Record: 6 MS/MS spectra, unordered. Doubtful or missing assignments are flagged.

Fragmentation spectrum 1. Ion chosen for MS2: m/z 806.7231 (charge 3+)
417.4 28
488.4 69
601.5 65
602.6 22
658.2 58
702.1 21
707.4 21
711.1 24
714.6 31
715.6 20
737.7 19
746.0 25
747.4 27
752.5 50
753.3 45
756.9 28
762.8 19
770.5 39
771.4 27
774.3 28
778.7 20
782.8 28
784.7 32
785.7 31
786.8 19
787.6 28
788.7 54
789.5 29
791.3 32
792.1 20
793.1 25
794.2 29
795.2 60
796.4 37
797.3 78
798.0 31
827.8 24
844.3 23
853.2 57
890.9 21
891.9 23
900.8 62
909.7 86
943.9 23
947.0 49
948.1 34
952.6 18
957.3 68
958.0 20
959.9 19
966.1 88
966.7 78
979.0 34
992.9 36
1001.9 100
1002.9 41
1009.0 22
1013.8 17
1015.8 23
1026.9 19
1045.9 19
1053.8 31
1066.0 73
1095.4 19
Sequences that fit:
1. SSDVDGEKDQASWGELLLAQNR (good, 90%)
Matched peaks:
  417.4 y3
  488.4 y4
  601.5 y5
  602.6 y5 M+1
  714.6 y6
  853.2 b16(2+)
  909.7 b17(2+)
  966.1 b18(2+)
  1001.9 b19(2+)
  1015.8 y18(2+)
  1066.0 b20(2+)

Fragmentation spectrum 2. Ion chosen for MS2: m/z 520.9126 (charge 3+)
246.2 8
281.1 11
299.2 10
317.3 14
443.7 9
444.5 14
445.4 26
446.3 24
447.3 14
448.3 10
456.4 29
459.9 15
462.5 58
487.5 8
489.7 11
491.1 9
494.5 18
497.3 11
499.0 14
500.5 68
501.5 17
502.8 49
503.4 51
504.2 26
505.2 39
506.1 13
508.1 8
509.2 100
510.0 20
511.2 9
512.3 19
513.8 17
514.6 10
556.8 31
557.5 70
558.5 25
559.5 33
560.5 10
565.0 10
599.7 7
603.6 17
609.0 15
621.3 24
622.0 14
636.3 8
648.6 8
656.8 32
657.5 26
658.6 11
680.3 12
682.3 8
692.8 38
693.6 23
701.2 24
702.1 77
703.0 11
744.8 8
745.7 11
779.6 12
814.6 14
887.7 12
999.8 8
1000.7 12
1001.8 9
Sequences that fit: not identified

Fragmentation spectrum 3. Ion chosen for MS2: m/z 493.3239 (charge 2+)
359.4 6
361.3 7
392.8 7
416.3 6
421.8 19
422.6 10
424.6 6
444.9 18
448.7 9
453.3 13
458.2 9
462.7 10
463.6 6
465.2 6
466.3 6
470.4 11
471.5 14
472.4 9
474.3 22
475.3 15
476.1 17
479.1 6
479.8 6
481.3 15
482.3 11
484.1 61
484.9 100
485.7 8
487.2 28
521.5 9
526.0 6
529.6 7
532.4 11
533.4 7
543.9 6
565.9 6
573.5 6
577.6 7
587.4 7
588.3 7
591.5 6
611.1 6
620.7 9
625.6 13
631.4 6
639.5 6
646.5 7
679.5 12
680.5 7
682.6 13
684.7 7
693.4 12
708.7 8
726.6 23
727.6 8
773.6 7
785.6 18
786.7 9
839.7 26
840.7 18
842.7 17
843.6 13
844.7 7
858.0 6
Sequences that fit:
1. LRELLTLK (fair, 65%)
2. none of these (speculative, 35%)
Matched peaks:
  361.3 y3
  474.3 y4
  484.1 p-H2O(2+)
  587.4 y5
  625.6 b5
  726.6 b6
  727.6 b6 M+1
  839.7 b7
  840.7 b7 M+1

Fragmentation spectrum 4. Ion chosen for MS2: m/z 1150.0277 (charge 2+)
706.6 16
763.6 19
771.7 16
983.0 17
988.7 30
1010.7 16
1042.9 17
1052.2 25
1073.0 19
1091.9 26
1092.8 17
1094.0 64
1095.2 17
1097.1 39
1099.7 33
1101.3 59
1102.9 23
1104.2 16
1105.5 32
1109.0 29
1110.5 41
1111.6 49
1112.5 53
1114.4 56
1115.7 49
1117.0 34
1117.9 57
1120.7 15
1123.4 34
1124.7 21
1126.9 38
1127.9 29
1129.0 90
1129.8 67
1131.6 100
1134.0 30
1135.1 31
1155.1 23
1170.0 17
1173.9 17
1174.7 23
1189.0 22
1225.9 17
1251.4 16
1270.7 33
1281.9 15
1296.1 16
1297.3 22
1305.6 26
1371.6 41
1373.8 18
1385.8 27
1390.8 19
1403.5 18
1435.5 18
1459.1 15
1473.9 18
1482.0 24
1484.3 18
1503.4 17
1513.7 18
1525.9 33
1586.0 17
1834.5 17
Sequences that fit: no peptide assigned

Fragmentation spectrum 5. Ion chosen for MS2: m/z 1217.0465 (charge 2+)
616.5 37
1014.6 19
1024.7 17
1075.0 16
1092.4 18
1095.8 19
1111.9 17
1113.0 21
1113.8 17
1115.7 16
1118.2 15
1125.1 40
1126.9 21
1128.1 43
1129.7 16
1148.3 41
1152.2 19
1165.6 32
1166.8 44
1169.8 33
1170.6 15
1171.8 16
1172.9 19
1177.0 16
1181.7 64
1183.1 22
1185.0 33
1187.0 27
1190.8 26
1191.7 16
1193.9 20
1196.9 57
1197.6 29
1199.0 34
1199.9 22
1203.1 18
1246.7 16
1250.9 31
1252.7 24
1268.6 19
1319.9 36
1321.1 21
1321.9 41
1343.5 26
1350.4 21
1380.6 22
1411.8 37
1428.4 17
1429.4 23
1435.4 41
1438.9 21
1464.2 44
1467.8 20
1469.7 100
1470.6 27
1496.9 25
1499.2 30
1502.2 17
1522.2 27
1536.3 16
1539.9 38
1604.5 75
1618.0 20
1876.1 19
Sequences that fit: unassigned

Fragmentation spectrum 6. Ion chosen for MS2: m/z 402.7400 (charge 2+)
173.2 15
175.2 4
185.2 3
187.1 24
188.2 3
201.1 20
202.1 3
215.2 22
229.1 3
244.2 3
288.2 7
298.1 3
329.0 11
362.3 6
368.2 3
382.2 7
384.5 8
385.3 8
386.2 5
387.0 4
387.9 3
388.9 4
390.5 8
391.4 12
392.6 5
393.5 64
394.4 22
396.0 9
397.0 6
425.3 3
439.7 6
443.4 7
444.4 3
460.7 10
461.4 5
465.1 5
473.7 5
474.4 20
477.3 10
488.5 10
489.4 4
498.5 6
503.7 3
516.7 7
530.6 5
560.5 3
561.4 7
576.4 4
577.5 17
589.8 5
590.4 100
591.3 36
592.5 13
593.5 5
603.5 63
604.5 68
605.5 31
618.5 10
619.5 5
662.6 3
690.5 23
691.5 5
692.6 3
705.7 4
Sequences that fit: unidentified

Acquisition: Origin (species): Selaginella moellendorffii. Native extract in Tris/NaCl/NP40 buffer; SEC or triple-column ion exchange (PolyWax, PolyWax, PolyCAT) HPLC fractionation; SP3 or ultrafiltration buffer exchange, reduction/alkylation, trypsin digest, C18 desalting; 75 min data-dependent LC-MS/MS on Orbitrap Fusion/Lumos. Digestion enzyme: trypsin. Measurements were performed with Orbitrap Fusion Lumos as the instrument. Fragments were measured at unit resolution, so match them within 0.5 m/z.